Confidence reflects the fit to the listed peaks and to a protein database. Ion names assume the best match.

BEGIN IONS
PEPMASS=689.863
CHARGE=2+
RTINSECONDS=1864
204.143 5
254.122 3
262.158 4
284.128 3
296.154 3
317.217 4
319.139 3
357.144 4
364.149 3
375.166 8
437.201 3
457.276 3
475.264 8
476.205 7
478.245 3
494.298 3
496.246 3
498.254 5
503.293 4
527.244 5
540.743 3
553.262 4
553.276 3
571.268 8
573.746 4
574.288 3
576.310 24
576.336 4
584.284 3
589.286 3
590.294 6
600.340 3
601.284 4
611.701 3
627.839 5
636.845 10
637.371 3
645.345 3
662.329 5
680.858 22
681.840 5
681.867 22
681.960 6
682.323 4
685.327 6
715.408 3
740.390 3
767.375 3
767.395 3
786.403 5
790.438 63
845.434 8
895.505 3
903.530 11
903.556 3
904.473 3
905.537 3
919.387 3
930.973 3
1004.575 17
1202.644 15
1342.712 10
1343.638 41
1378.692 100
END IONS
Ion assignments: 357.144 is b4-H2O, 475.264 is y4, 476.205 is b5, 571.268 is b6-H2O, 576.310 is y5, 589.286 is b6, 645.345 is y12-H2O++, 680.858 is parent-H2O++, 790.438 is y7, 903.530 is y8, 904.473 is b9, 1004.575 is y9, 1202.644 is y11-H2O
Proposed peptides:
  ASSETLTITVNSR - high
Mods: none
Chemical formula: C56H99N17O23
Calculated mass: 1377.7100 Da
Intensity explained: 34%
Bonds covered: 5 of 12
From protein: Calcium-activated chloride channel regulator 1 (CLCA4, Q3SYU0)
Species: Bos taurus
Precursor neutral mass: 1377.711 Da

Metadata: This sample is of Bos taurus origin. Experimental condition: material: feces; setting: rewilded free-ranging herd, forest and coastal foraging; extract: microbial cell protein, in-gel tryptic digest. Digestion: trypsin. Measurements were performed with timsTOF Pro as the instrument.